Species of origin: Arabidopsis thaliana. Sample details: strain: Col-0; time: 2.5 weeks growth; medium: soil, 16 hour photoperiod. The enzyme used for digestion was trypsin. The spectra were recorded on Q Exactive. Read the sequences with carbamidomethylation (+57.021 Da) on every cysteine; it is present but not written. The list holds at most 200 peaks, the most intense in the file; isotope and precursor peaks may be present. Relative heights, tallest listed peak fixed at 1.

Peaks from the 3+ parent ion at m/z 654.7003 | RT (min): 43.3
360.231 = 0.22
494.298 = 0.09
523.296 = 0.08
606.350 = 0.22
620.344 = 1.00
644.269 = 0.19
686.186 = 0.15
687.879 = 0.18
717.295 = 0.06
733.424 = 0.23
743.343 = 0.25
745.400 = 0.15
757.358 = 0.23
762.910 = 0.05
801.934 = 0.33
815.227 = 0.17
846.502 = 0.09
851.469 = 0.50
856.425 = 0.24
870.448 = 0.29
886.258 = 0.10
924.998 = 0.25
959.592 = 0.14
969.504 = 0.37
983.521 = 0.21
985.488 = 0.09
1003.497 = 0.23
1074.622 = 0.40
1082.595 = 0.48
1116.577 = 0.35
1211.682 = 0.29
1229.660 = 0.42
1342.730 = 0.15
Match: LFVLDYHDLLLPYVNK (confidence 0.99)
Modified residues: none | Error: +6.5 ppm | Intensity explained: 68% | Bonds covered: 13 of 15 | Observed mass: 1961.079 Da | Order not shown by the fragments: F2-V3, N15-K16
Peak assignments:
360.23 → b3
523.30 → y4
606.35 → y10++
620.34 → y5
687.88 → y11++
733.42 → y6
745.40 → y12++
801.93 → b13++
846.50 → y7
851.47 → b14++
870.45 → b7-H2O
925.00 → y15++
959.59 → y8
985.49 → b8-H2O
1003.50 → b8
1074.62 → y9
1116.58 → b9
1211.68 → y10
1229.66 → b10
1342.73 → b11